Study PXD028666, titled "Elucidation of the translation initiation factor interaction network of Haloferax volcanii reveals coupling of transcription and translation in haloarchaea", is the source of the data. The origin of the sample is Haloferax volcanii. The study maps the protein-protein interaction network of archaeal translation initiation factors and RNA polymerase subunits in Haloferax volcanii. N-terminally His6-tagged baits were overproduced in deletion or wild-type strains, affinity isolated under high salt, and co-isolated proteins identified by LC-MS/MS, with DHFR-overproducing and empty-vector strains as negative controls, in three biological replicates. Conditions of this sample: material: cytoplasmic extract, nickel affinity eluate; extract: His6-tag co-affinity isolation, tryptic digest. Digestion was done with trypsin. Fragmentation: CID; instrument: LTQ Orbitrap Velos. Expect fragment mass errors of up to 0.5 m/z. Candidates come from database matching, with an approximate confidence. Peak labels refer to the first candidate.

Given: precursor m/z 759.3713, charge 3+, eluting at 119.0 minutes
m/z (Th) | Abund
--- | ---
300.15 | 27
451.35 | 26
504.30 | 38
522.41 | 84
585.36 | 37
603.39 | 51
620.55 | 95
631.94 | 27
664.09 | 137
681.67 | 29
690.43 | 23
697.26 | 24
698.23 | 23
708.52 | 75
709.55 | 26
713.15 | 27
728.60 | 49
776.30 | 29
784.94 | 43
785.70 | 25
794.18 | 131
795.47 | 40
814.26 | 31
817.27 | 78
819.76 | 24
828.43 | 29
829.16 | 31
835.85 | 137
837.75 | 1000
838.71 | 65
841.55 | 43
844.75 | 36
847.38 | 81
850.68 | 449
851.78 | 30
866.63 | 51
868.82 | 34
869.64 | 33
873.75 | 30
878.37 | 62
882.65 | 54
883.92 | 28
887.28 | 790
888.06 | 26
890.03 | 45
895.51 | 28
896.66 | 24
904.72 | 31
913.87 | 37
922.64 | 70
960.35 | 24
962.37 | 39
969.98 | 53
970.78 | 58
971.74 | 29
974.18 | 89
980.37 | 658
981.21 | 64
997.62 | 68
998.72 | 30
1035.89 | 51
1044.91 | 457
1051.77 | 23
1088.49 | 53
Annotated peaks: 451.35 is y(3) +LYR, 522.41 is y(4) +A, 708.52 is y(5) +W, 795.47 is y(6) +S, 882.65 is y(7) +S, 997.62 is y(8) +D, 620.55 is y(11)++ +GGK, 664.09 is y(12)++ +S, 794.18 is y(14)++ +LF, 837.75 is y(15)++ +S, 887.28 is y(16)++ +V, 980.37 is y(17)++ +W, 1044.91 is y(18)++ +E, 504.30 is b(4), 603.39 is b(5) +V, 690.43 is b(6) +S, 585.36 is b(5)-H2O, 709.55 is y(5) 13C, 998.72 is y(8) 13C
Match: TSEWVSLFSGGKDSSWALYR
Match probability: 99%
Modified residues: none
Formula: C104H150N26O32
Monoisotopic mass: 2275.0909 Da
Share of listed intensity explained: 62%
Bonds covered: 13 of 19
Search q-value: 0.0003
Residues the ladder does not order: T1-S2, L7-F8, G10-K12, L18-R20